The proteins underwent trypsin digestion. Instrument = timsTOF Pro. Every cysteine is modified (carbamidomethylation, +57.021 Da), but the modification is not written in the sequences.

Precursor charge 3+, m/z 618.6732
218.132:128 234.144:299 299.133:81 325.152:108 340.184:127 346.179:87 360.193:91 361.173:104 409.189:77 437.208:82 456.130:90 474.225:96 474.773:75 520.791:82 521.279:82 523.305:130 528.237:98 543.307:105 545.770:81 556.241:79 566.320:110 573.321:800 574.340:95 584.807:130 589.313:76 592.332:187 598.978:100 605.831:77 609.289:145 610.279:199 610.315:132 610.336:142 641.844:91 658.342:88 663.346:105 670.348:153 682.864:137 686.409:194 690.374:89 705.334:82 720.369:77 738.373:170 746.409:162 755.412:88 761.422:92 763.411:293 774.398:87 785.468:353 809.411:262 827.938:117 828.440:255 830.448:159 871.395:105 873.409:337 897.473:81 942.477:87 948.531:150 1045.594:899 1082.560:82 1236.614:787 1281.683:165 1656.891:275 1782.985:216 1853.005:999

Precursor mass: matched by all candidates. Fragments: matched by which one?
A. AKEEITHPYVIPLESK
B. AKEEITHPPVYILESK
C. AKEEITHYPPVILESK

AKEEITHPYVIPLESK, option A. Tally of matched b and y ions: 15 for A, 10 for B and 9 for C.

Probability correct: 0.99
Peak labels: 234.144 = y2, 573.321 = y5, 686.409 = y6, 785.468 = y7, 948.531 = y8, 474.773 = y8++, 1045.594 = y9, 523.305 = y9++, 763.411 = y13++, 827.938 = y14++, 1782.985 = y15, 809.411 = b7, 584.807 = b10++, 1281.683 = b11, 746.409 = b13++, 690.374 = y12-NH3++, 340.184 = internal PLE, 360.193 = internal PYV